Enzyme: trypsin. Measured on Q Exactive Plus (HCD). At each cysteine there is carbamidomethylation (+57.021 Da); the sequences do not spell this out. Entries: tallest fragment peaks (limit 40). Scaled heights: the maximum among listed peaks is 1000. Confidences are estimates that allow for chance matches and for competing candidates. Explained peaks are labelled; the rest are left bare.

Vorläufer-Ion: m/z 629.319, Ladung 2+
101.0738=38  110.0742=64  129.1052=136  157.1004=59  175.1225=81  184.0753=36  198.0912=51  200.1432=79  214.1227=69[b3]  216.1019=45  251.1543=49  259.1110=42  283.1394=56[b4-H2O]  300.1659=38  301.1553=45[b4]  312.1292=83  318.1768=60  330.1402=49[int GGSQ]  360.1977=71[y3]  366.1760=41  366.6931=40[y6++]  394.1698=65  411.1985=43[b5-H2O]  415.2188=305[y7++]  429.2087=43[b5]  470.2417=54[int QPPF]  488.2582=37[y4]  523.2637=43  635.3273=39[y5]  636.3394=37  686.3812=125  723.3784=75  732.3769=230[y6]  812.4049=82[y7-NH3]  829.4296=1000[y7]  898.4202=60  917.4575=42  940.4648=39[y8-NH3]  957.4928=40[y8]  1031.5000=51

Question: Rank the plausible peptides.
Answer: VGGSQPPFQGQR
Certainty: 99%

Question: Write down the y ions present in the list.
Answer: y3, y4, y5, y6, y7 and y8.